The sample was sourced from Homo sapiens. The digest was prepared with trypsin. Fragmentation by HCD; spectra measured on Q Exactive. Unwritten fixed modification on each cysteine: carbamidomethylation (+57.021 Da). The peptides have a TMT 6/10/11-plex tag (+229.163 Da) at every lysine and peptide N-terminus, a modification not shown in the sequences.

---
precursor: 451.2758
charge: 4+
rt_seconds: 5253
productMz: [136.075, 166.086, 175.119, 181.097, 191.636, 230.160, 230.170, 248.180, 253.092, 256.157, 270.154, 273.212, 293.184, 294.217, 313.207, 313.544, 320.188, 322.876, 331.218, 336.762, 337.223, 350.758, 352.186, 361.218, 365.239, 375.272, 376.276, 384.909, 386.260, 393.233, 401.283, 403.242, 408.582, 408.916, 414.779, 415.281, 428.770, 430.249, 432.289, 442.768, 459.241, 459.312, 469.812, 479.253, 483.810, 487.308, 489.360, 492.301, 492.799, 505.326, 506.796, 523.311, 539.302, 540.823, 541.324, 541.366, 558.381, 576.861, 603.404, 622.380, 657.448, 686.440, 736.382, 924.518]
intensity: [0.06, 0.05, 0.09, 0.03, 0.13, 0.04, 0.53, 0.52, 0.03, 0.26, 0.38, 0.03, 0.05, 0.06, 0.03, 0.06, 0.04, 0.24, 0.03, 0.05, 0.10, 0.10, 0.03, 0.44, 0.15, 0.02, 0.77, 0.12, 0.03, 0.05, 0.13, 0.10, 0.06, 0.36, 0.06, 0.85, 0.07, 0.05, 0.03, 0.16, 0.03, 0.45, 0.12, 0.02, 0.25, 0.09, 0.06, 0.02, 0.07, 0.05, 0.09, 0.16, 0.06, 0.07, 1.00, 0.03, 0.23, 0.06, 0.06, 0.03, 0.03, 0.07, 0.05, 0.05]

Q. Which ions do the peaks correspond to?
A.
mz,ion
230.170,cleaved tag
253.092,int HD
294.217,b1 2+
322.876,b4 3+
350.758,b2 2+
361.218,b5 3+
376.276,y1
415.281,b3 2+
459.312,y2-CH4SO
483.810,b4 2+
523.311,y2
541.324,b5 2+
558.381,y3-CH4SO
622.380,y3
657.448,y4-CH4SO

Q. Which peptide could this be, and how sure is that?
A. KIEHDVVM(ox)K
ID confidence: high, 99%

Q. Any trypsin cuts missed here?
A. Yes, 1: after K1.

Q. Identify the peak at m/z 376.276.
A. The peak at m/z 376.276 is y1: the last residue (K), charge 1+.